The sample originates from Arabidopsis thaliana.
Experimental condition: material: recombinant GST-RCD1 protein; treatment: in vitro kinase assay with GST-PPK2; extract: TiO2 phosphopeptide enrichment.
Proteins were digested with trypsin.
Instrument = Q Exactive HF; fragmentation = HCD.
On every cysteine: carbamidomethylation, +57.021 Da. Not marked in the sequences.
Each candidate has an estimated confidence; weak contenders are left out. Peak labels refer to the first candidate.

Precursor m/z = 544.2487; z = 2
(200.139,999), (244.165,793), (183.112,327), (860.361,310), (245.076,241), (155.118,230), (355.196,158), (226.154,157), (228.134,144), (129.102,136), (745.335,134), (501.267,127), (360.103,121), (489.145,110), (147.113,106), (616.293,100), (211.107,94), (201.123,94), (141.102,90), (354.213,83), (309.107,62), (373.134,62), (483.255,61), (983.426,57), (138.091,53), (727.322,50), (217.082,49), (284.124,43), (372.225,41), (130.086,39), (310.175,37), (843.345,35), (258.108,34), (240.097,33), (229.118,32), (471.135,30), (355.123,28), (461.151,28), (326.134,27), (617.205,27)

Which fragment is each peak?
- 147.113: y1+ +K
- 244.165: y2+ +P
- 372.225: y3+ +Q
- 501.267: y4+ +E
- 616.293: y5+ +D
- 745.335: y6+ +E
- 860.361: y7+ +D
- 228.134: b2+ +NL
- 129.102: y1-H2O+
- 130.086: y1-NH3+
- 226.154: y2-H2O+
- 354.213: y3-H2O+
- 355.196: y3-NH3+
- 483.255: y4-H2O+
- 727.322: y6-H2O+
- 211.107: b2-NH3+
- 326.134: b3-NH3+
- 200.139: a2+
- 201.123: internal LD-CO
- 217.082: internal DE-CO
- 229.118: internal LD
- 240.097: internal EQ-H2O
- 245.076: internal DE
- 258.108: internal EQ
- 355.123: internal DEQ-H2O
- 360.103: internal DED
- 373.134: internal DEQ
- 489.145: internal DEDE

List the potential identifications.
NLDEDEQPK (prob. 0.99)